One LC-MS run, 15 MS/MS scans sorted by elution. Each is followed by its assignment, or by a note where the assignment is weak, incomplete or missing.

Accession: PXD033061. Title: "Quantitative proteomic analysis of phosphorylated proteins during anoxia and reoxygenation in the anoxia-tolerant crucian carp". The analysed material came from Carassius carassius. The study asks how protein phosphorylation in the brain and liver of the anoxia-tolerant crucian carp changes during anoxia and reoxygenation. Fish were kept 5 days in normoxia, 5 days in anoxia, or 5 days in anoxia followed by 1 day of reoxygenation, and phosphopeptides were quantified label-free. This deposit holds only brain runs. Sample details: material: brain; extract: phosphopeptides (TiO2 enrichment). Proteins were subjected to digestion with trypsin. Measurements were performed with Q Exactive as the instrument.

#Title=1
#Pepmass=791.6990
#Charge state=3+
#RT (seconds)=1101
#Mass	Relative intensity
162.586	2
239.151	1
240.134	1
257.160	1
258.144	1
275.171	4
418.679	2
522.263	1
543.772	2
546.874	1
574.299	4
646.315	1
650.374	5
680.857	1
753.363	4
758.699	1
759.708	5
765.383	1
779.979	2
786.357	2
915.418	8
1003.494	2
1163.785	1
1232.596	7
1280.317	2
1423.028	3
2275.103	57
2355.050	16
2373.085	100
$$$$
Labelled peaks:
y2	275.171
y5	646.315
b6	574.299
b10	1003.494
b12	1232.596
b13++	680.857
y2-H2O	257.160
y2-NH3	258.144
y8-H3PO4	915.418
y9-H3PO4++	522.263
b11-H2O++	543.772
prec	2373.085
Top hit: SSGVSRPAFNTQKS(ph)AENQEQK
Estimated confidence: very likely
Error: -0.3 ppm
Cleavages seen: 6 of 20
Residues whose order the peaks leave open: S1-R6, P7-N10, T11-Q12, S14-E16, N17-E19, Q20-K21

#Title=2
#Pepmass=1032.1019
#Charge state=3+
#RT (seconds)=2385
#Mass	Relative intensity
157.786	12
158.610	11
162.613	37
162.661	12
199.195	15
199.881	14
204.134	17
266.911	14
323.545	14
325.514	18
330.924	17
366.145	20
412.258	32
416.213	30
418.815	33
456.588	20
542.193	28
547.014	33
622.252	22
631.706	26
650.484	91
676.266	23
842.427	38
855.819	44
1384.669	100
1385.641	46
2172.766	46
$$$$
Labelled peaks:
y2	204.134
y4	416.213
y8	842.427
y13	1384.669
b9++	542.193
b16++	855.819
Top hit: TEEGHT(ph)PNHEGGGPTEPNETTPLTDPDGK
Estimated confidence: long shot
Also possible: T(ph)EEGHTPNHEGGGPTEPNETTPLTDPDGK - long shot

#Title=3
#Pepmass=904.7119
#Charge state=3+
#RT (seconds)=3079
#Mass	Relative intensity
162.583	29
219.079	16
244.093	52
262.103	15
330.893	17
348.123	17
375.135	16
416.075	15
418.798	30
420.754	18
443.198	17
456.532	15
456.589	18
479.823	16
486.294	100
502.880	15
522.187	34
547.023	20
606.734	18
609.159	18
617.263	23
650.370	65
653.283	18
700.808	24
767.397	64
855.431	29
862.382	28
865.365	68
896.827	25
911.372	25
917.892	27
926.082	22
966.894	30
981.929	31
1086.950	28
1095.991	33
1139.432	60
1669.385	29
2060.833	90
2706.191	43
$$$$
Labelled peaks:
y4	486.294
y5	653.283
y7	865.365
y9	1139.432
y16++	911.372
y19++	1095.991
b3	262.103
b5	522.187
y7-H3PO4	767.397
y16-H3PO4++	862.382
y17-NH3++	966.894
y18-NH3	2060.833
b3-H2O	244.093
b4-H2O	375.135
b6-H2O	617.263
int. SM	219.079
int. SME	348.123
Top hit: SSSMELQQGSNHTSVNC(cam)PDS(ph)PEIK
Estimated confidence: very likely
Error: -2.4 ppm
Cleavages seen: 7 of 23
Residues whose order the peaks leave open: M4-E5, L6-Q8, G9-V15, N16-C17, P18-D19, P21-K24

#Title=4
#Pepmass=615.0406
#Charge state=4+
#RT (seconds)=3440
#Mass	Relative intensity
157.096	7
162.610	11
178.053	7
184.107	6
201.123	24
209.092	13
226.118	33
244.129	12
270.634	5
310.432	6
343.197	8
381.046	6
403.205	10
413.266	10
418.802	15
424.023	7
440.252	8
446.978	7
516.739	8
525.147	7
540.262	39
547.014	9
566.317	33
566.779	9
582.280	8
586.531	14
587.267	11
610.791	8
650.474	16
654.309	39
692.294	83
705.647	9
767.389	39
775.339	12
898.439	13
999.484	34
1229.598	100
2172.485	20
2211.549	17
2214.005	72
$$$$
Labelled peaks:
y3	403.205
y4	540.262
y4++	270.634
y5	654.309
y6	767.389
y7	898.439
y8	999.484
y17+++	705.647
y18	2214.005
b2	244.129
b3	343.197
b2-H2O	226.118
prec-NH3++++	610.791
Top hit: DKVDLEHQC(cam)GYITMLNHNNR
Estimated confidence: very likely
Error: +0.3 ppm
Cleavages seen: 8 of 19
Residues whose order the peaks leave open: D1-K2, D4-I12, N18-R20

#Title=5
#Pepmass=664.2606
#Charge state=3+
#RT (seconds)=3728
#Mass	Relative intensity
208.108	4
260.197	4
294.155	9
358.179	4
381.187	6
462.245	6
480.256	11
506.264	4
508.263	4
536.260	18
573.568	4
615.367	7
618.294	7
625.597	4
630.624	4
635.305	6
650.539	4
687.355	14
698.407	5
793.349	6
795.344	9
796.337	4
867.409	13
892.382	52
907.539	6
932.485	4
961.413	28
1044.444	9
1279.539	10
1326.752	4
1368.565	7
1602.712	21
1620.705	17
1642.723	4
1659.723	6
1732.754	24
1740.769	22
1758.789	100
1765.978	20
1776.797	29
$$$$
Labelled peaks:
y2	260.197
y4	506.264
y5	635.305
y6	795.344
y7	892.382
b3	294.155
b4	381.187
b5	480.256
y8-H3PO4	961.413
b5-H2O	462.245
Top hit: VGHSVSS(ph)PTS(ph)PC(cam)EDMIK
Estimated confidence: likely
Also possible: VGHSVS(ph)SPTS(ph)PC(cam)EDMIK - long shot

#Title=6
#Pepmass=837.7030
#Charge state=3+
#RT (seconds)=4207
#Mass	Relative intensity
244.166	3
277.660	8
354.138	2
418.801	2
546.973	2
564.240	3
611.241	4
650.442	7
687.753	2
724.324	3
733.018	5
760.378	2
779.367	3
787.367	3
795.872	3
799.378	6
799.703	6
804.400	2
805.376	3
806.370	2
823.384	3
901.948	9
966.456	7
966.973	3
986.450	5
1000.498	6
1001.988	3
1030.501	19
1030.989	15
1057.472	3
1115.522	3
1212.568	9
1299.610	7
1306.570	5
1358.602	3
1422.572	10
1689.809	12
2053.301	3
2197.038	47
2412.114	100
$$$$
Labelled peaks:
b3	354.138
b6	611.241
b7	724.324
b8	823.384
b9	986.450
y5-H3PO4++	277.660
y9-H3PO4	1000.498
y10-H3PO4	1115.522
y11-H3PO4	1212.568
y12-H3PO4	1299.610
y14-H3PO4++	795.872
y15-H3PO4	1689.809
y16-H3PO4++	901.948
y17-H3PO4++	966.456
y18-H3PO4++	1001.988
y19-H3PO4++	1030.501
y20-H3PO4	2197.038
b8-H2O	805.376
Top hit: TDHGAEIVYQSPDISMDGS(ph)PRR
Estimated confidence: very likely
Error: -1.0 ppm
Cleavages seen: 5 of 21
Residues whose order the peaks leave open: T1-H3, G4-E6, Q10-R22

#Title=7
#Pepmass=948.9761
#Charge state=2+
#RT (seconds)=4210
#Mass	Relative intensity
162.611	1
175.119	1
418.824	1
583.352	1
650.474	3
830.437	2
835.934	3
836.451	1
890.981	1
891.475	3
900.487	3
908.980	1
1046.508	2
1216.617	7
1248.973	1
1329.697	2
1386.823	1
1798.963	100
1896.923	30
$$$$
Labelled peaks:
y1	175.119
y7	830.437
y9	1046.508
y11	1216.617
y12	1329.697
y16-H3PO4++	835.934
b6-H3PO4	583.352
Top hit: KSGS(ph)KLGLTDVQAELDR
Estimated confidence: toss-up
Also possible: KS(ph)GSKLGLTDVQAELDR - toss-up

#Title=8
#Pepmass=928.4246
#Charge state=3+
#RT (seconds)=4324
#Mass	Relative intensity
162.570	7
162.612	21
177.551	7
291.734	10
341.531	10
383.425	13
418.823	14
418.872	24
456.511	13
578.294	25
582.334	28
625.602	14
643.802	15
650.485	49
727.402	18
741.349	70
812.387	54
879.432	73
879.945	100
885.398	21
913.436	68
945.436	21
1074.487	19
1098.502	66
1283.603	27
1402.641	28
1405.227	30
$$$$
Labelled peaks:
y6	578.294
y7	741.349
y8	812.387
y9	913.436
y11	1098.502
y13	1283.603
b5	582.334
Top hit: RTLPNPPS(ph)EEEAVNAGQTAYSTGSAR
Estimated confidence: very likely
Error: -1.4 ppm
Cleavages seen: 7 of 25
Residues whose order the peaks leave open: R1-N5, P6-V13, N14-A15, G16-Q17, S21-R26

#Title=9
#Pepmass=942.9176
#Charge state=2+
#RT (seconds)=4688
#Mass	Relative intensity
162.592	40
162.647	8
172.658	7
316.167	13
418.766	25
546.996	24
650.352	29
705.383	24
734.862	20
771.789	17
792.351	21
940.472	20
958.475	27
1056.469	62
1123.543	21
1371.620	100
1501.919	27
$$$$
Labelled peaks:
y6	705.383
y9	1056.469
y12	1371.620
y14++	792.351
y9-H3PO4	958.475
int. PFA	316.167
Top hit: DSVPDPFAPSS(ph)PHQAPR
Estimated confidence: likely
Also possible: DSVPDPFAPS(ph)SPHQAPR - long shot

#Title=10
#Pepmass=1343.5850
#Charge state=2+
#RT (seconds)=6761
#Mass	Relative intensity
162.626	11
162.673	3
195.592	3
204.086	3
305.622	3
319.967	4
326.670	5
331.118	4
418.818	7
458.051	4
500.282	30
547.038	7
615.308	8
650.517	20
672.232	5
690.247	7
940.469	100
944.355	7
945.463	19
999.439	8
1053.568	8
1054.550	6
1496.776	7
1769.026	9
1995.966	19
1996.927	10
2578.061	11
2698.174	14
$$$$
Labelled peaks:
y5	500.282
y6	615.308
y9	940.469
y10	1053.568
y18	1996.927
b6	690.247
b6-H2O	672.232
Top hit: NEGC(cam)TQPQDEDIMDIPLDDPAANK
Estimated confidence: toss-up

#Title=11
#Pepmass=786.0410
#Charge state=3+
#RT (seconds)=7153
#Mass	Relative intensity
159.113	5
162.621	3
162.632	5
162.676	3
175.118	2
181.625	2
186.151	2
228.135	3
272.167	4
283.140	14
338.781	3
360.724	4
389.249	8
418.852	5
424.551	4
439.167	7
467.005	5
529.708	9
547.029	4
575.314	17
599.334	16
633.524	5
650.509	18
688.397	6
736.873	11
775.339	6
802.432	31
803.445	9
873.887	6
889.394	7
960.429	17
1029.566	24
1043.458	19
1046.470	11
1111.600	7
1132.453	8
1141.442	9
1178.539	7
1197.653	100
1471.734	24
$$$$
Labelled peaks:
y1	175.118
y3	389.249
y5	575.314
y6	688.397
y7	802.432
y9	1029.566
y11	1197.653
y11++	599.334
b3	439.167
b9++	529.708
b7-H3PO4	775.339
b8-H3PO4	889.394
b9-H3PO4	960.429
b10-H2O	1141.442
int. NI	228.135
int. PAN	283.140
Top hit: TRT(ph)PAS(ph)VNATPANINIADLTR
Estimated confidence: likely
Also possible: T(ph)RTPAS(ph)VNATPANINIADLTR - long shot; T(ph)RT(ph)PASVNATPANINIADLTR - long shot

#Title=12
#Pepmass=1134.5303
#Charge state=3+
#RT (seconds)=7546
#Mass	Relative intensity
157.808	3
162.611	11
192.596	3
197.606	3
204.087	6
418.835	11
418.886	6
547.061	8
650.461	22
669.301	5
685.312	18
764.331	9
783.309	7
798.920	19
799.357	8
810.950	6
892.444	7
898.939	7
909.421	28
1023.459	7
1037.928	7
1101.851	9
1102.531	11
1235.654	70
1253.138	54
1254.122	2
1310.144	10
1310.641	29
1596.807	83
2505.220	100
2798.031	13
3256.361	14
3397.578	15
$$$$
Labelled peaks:
y11	1235.654
y14	1596.807
y14++	798.920
y23	2505.220
y23++	1253.138
y24++	1310.144
b7-H3PO4	685.312
b8-H3PO4	799.357
prec-H3PO4+++	1101.851
y24++ iso1	1310.641
Top hit: S(ph)VSSDNLNPAGQSMTHVPYTPPEDLSHLLSK
Estimated confidence: long shot
Also possible: SVSS(ph)DNLNPAGQSMTHVPYTPPEDLSHLLSK - long shot; SVS(ph)SDNLNPAGQSMTHVPYTPPEDLSHLLSK - long shot

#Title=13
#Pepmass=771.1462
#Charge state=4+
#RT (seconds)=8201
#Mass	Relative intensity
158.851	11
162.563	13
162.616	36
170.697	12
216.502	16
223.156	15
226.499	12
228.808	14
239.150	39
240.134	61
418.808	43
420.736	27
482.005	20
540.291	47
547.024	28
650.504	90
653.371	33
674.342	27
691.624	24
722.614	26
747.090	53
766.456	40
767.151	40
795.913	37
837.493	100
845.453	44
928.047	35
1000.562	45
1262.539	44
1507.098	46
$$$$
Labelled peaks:
y4	540.291
y5	653.371
y6	766.456
y7	837.493
y8	1000.562
y13++	795.913
y14++	845.453
b2-H2O	239.150
b2-NH3	240.134
Top hit: QKYPDKEFDQLVELANYYALLHQQK
Estimated confidence: very likely
Error: -1.6 ppm
Cleavages seen: 7 of 24
Residues whose order the peaks leave open: Q1-L11, E13-Y17, H22-K25

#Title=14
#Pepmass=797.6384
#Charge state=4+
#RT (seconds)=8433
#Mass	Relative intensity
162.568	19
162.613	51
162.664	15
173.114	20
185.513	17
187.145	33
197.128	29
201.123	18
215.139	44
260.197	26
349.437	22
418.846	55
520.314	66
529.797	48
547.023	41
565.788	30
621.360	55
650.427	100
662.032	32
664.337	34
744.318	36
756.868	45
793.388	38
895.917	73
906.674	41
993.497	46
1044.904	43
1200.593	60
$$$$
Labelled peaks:
y2	260.197
y4	520.314
y5	621.360
y12++	756.868
b2	215.139
b10	1200.593
y9-H3PO4++	529.797
b2-H2O	197.128
a2	187.145
prec-NH3++++	793.388
Top hit: ITELDKELEEVTM(ox)QLQDT(ph)PEKTPYIK
Estimated confidence: very likely
Error: -1.6 ppm
Cleavages seen: 6 of 25
Residues whose order the peaks leave open: I1-T2, E3-E10, V11-Q14, L15-K21, P23-Y24, I25-K26

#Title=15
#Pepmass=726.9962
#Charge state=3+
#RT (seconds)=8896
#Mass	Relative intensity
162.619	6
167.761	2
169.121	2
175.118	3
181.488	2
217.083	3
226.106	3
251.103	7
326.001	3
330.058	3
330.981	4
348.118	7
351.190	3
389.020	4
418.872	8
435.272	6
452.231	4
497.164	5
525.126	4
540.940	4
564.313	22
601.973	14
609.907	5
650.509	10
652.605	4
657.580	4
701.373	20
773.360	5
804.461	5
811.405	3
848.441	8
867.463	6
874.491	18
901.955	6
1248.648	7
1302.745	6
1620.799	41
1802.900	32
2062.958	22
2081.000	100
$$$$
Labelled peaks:
y1	175.118
y3	435.272
y4	564.313
y5	701.373
y5++	351.190
y6	848.441
y10	1248.648
y13	1620.799
y15-H3PO4	1802.900
y15-H3PO4++	901.955
b3-H3PO4	348.118
a2	251.103
Top hit: DYS(ph)IDEKTDALFHEFLR
Estimated confidence: very likely
Error: -0.1 ppm
Cleavages seen: 7 of 16
Residues whose order the peaks leave open: D1-I4, D5-K7, T8-L11, F15-L16